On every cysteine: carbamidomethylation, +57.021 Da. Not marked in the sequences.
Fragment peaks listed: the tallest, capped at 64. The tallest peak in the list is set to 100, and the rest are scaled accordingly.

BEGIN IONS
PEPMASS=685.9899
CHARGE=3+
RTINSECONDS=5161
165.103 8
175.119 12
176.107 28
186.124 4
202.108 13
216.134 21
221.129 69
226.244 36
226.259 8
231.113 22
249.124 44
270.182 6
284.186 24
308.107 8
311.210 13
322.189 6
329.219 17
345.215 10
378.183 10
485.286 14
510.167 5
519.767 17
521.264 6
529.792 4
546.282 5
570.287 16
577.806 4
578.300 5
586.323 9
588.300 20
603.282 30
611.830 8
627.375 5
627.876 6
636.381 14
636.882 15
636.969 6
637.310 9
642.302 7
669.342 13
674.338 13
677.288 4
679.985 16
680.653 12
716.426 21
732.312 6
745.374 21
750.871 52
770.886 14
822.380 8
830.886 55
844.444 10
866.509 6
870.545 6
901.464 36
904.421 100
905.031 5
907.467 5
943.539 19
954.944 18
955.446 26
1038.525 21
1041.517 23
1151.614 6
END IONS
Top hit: FTFCYDALHGVAGAYAHR
Estimated probability: 99%
Lower-ranked matches: -
Molecular formula: C94H130N26O25S
Mass error: +2.8 ppm
Matched intensity: 59%
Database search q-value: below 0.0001
Neutral mass: 2054.948 Da
Interpreted peaks:
* 175.119 = y1
* 221.129 = a2
* 231.113 = b2-H2O
* 249.124 = b2
* 308.107 = int FC
* 322.189 = int ALH
* 378.183 = b3-H2O
* 510.167 = int CYDA
* 519.767 = y10++
* 546.282 = y4
* 603.282 = y16+++
* 611.830 = y12++
* 636.969 = y17+++
* 669.342 = y13++
* 674.338 = y6
* 679.985 = precursor-H2O+++
* 745.374 = y7
* 750.871 = y14++
* 822.380 = y15-NH3++
* 830.886 = y15++
* 844.444 = y8
* 901.464 = y9
* 904.421 = y16++
* 954.944 = y17++
* 955.446 = y17++ M+1
* 1038.525 = y10
* 1151.614 = y11

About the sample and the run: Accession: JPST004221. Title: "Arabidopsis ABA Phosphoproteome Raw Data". Source species: Arabidopsis thaliana. Experimental condition: strain: Col-0; genotype: wild type; material: shoot; treatment: abscisic acid (ABA); dose: 50 µM; time: 90 min; extract: phosphopeptide enrichment (HAMMOC). Proteolysis was carried out with trypsin. Fragment spectra were generated by HCD and measured on Q Exactive.